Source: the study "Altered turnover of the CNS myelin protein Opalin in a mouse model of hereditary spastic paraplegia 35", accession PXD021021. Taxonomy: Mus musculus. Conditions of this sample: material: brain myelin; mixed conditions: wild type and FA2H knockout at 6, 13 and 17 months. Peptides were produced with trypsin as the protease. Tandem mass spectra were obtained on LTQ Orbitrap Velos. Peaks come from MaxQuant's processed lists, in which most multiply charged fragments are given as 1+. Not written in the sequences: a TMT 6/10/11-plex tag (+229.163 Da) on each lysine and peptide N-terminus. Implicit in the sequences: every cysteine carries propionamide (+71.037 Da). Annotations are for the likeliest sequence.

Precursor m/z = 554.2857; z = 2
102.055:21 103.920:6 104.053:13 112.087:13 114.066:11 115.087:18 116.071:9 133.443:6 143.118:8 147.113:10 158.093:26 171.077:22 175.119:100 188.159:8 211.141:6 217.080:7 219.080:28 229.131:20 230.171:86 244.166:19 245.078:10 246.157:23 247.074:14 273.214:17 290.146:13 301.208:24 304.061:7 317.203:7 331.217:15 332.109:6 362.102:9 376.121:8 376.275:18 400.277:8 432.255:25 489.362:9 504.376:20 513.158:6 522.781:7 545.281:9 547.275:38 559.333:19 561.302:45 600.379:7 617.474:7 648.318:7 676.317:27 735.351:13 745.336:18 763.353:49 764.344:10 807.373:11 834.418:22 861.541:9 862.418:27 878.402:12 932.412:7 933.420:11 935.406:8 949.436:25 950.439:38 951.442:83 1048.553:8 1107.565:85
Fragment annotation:
102.055,E immonium
104.053,M immonium
112.087,R-NH3 immonium
158.093,y(1)-NH3
175.119,y(1)
229.131,y(2)-NH3
230.171,tag ion
246.157,y(2)
273.214,a(1)
301.208,b(1)
332.109,internal DES
376.121,internal MDE
432.255,b(2)
545.281,precursor-H2O 2+
547.275,b(3)
561.302,y(5)
676.317,b(4)
735.351,a(5)
745.336,b(5)-H2O
763.353,b(5)
807.373,y(7)
862.418,b(6)
1107.565,precursor
Best hit: AMDESVAR (confidence 0.99)
Modifications: only the fixed ones
Elemental formula: C42[13C]4H79N12[15N]O16S
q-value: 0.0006
Organism: Mus musculus
Measured neutral mass: 1106.557 Da